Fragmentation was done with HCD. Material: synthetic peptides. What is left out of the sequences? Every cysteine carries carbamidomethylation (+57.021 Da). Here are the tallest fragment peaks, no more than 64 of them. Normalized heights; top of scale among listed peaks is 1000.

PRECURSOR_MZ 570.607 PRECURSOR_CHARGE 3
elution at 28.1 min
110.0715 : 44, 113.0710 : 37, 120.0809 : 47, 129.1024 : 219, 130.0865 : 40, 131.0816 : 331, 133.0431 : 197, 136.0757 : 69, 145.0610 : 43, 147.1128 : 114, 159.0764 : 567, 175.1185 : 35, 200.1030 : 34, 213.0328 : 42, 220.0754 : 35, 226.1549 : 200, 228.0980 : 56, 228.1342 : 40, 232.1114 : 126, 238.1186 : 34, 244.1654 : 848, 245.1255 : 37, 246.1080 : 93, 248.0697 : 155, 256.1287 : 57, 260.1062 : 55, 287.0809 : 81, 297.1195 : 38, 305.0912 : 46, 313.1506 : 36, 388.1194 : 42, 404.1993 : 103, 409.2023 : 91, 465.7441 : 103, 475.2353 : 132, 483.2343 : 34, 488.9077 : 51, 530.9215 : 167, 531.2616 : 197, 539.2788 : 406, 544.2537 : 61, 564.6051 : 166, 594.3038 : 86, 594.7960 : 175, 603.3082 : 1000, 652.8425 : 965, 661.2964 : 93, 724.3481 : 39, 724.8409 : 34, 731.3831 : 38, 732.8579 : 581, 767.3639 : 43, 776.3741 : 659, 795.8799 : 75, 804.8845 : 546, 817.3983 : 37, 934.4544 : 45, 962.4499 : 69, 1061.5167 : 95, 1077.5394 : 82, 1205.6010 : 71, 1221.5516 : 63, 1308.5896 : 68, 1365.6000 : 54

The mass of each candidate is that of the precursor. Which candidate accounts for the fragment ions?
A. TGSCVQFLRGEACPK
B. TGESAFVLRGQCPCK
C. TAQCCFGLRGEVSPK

(A)
The b and y ion matches total 18 for A, 5 for B and 3 for C.

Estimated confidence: 0.99
Fragment assignments: 120.0809: Imm-F, 129.1024: y1-H2O, 130.0865: y1-NH3, 131.0816: a2, 133.0431: Imm-C(cam), 145.0610: internal GS, 147.1128: y1, 159.0764: b2, 220.0754: internal SC-CO, 226.1549: y2-H2O, 228.0980: b3-H2O, 228.1342: internal VQ, 232.1114: internal CV-CO, 238.1186: y4++, 244.1654: y2, 246.1080: b3, 248.0697: internal SC, 260.1062: internal CV, 287.0809: internal GSC-H2O, 305.0912: internal GSC, 404.1993: y3, 409.2023: y7++, 465.7441: y8++, 475.2353: y4, 488.9077: y12+++, 539.2788: y9++, 564.6051: prec-H2O+++, 594.3038: y10-H2O++, 594.7960: y10-NH3++, 603.3082: y10++, 652.8425: y11++, 661.2964: y6, 724.3481: y12-NH3++, 732.8579: y12++, 767.3639: y13-H2O++, 776.3741: y13++, 795.8799: y14-H2O++, 804.8845: y14++, 817.3983: y7, 1205.6010: y10